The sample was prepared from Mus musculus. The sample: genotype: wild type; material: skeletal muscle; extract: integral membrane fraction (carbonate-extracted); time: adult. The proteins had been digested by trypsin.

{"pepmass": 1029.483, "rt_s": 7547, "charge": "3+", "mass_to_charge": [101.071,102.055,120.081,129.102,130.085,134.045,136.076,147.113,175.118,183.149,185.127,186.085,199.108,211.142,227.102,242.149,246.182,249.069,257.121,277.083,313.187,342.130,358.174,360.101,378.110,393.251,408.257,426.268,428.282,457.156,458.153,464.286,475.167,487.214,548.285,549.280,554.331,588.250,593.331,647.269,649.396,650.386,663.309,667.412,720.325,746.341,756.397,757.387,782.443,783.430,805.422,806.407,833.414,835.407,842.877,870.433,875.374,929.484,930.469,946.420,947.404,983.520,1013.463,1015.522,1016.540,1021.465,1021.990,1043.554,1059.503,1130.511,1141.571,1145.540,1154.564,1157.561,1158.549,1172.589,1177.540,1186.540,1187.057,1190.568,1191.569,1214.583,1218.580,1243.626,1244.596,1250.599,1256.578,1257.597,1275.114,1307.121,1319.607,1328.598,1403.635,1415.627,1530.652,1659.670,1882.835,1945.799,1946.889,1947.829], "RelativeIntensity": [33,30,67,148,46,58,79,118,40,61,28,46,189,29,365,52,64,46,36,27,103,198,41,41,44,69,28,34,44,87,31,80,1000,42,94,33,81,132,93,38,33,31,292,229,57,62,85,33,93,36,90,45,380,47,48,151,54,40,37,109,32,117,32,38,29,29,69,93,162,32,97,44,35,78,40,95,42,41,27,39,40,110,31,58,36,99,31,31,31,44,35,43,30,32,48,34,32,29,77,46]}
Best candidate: YREVN[Deamidated]GLPIM[Oxidation]ESNYFDPSKIQLPEDD
Estimated probability: 0.98
PTMs: deamidation on N5 and oxidation on M10; Molecular formula: C136H204N32O48S; Theoretical neutral mass: 3085.4226 Da; Explained intensity: 47%; Bond coverage: 15 of 25; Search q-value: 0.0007; Protein: NADH dehydrogenase [ubiquinone] 1 beta subcomplex subunit 11, mitochondrial (Ndufb11, O09111); Position in protein: 126-151; Species: Mus musculus; Measured neutral mass: 3085.427 Da
Ions assigned:
y1 +D	134.045
y2 +D	249.069
y3 +E	378.110
y4 +P	475.167
y5 +L	588.250
y10	1141.571
y11 +D	1256.578
b4	548.285
b5 +N[Deamidated]	663.309
b6 +G	720.325
b7 +L	833.414
b8 +P	930.469
b9 +I	1043.554
b10 +M[Oxidation]	1190.568
b11 +E	1319.607
y3-18	360.101
y4-18	457.156
b10-18	1172.589
b17-17^2	1013.463
b20-17^2	1177.540
a7	805.422
internal-PSK	313.187
internal-PED	342.130
internal-PSKI	426.268
internal-PSKIQ	554.331
internal-PSKIQL	667.412
immonium Q	101.071
immonium E	102.055
immonium F	120.081
immonium Y	136.076
b10 iso1	1191.569